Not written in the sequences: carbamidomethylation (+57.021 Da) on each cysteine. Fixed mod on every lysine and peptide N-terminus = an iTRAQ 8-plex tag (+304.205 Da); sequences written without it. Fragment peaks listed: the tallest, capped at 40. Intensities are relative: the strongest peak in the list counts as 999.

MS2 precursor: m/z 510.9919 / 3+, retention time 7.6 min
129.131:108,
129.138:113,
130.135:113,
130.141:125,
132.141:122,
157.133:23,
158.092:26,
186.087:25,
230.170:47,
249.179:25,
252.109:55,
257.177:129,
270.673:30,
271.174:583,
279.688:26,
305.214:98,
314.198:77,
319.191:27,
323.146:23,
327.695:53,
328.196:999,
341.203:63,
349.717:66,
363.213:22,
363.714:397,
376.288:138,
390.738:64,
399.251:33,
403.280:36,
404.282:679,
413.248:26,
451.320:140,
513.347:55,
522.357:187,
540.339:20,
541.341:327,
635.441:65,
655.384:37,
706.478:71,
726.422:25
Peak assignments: y1 +K at 451.320 | y2 +A at 522.357 | y3 +L at 635.441 | y4 +A at 706.478 | y5(2+) +V at 403.280 | b1 +V at 404.282 | b2 +H at 541.341 | b2(2+) at 271.174 | b3 +N at 655.384 | b3(2+) at 328.196 | b4 +A at 726.422 | b4(2+) at 363.714 | b5(2+) +V at 413.248 | b3-18(2+) at 319.191 | a1 at 376.288 | a2 at 513.347 | int(NA-28) at 158.092 | int(NA) at 186.087 | int(HN) at 252.109 | int(HNA) at 323.146 | cleaved tag at 305.214
Shortlist:
  VHNAVALAK - 0.99
Mods: only the fixed ones | Error: +2.3 ppm | Explained intensity: 76% | Bond coverage: 8 of 8 | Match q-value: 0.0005 | Protein: Methionine--tRNA ligase, cytoplasmic (MES1, P00958) | Residues: 150-158 | Protein's organism: Saccharomyces cerevisiae | Precursor neutral mass: 1529.954 Da | Order taken from the database: none

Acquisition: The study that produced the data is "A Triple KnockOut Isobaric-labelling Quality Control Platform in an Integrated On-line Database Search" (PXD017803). Sampled organism(s): Saccharomyces cerevisiae. Proteolytic enzyme: trypsin. MS2 fragmentation method: HCD.